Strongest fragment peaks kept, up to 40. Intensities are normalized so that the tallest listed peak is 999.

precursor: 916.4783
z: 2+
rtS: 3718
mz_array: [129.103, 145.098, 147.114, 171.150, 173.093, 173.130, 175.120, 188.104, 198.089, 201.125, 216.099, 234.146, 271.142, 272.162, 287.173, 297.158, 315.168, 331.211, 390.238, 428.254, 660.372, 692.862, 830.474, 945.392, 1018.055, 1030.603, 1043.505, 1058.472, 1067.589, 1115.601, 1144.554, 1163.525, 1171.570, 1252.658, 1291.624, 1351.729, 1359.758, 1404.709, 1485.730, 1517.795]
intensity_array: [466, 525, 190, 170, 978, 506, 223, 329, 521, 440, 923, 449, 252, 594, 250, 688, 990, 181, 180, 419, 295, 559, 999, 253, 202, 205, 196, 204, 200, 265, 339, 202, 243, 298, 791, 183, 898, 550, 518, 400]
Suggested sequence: NTVLIFTSNLGTSDISK and a sodium ion in place of a proton (+21.982 Da), position not fixed by the fragments, 0.90
From protein: ATP-dependent Clp protease ATP-binding subunit ClpC1 (clpC1, A0R574)
Protein positions: 659-675
Organism: Mycolicibacterium smegmatis
Precursor neutral mass: 1830.942 Da
Labelled peaks: 129.10 is y1-18, 147.11 is y1, 173.13 is int(TV-28), 188.10 is a2, 198.09 is b2-18, 201.13 is int(TV), 216.10 is b2, 234.15 is y2, 272.16 is int(LGT), 287.17 is a3, 297.16 is b3-18, 315.17 is b3, 428.25 is b4, 1043.51 is y10, 1144.55 is y11, 1291.62 is y12, 1404.71 is y13, 1485.73 is b14, 1517.80 is y14

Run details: Origin (species): Mycolicibacterium smegmatis MC2 155. Conditions of this sample: strain: MC2155; treatment: anti-FLAG co-immunoprecipitation. The proteins had been digested by trypsin. Spectra from Q Exactive.